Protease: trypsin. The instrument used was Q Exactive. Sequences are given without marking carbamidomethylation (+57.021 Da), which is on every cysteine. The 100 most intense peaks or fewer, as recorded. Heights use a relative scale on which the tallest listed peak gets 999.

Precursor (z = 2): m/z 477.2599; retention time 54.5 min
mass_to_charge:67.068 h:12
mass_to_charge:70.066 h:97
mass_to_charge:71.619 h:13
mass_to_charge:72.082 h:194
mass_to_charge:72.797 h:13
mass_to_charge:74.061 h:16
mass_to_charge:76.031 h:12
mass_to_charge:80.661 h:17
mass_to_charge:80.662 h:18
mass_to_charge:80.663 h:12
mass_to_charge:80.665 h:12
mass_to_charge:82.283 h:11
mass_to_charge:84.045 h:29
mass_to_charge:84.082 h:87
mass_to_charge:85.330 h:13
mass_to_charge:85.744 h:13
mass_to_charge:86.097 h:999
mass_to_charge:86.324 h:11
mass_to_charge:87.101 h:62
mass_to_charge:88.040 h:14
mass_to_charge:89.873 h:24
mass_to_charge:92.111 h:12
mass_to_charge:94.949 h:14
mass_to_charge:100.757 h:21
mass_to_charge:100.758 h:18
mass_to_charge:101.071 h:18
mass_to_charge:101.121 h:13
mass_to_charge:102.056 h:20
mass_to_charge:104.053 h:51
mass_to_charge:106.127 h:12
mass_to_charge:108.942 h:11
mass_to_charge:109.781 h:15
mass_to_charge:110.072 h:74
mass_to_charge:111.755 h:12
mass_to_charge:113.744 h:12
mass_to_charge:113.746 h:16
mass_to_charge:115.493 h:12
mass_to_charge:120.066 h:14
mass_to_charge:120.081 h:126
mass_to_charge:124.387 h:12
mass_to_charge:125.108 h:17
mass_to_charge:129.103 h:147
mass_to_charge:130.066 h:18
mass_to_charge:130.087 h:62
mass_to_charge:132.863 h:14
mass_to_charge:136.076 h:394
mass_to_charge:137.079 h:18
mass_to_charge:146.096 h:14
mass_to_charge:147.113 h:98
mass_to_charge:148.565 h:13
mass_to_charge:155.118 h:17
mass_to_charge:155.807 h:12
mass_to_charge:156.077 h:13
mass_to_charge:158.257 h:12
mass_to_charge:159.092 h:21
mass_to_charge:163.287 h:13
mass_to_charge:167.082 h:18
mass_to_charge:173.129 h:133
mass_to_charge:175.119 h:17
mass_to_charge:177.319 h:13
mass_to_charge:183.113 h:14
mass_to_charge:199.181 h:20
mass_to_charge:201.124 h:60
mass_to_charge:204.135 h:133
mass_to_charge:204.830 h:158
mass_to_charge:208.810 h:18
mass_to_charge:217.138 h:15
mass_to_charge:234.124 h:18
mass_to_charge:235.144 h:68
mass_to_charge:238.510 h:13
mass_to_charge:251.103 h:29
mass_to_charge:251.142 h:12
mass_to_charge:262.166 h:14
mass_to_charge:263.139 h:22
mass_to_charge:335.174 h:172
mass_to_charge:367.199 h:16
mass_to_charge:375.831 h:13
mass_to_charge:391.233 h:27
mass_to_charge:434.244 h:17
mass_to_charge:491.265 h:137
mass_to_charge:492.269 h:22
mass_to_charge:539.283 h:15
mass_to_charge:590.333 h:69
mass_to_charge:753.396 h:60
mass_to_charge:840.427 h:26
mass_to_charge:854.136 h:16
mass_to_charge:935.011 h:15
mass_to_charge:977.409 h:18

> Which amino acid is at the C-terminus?
Lysine (K).

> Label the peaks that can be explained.
147.11 y1 +K, 204.14 y2 +G, 335.17 y3 +M, 434.24 y4 +V, 491.27 y5 +G, 590.33 y6 +V, 753.40 y7 +Y, 840.43 y8 +S, 201.12 b2 +LS, 129.10 y1-H2O, 130.09 y1-NH3, 183.11 b2-H2O, 173.13 a2, 235.14 internal YV-CO, 251.10 internal SY, 263.14 internal YV, 72.08 imm V, 84.08 imm K-NH3, 86.10 imm L/I, 104.05 imm M, 136.08 imm Y, 87.10 imm L/I isotope, 137.08 imm Y isotope, 492.27 y5 isotope

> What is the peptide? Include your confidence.
LSYVGVMGK
Conf.: 99%

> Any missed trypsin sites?
None present.

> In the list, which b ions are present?
b2.

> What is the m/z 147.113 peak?
Ion: y1. m/z: 147.113. Corresponds to the last residue (K), charge 1+.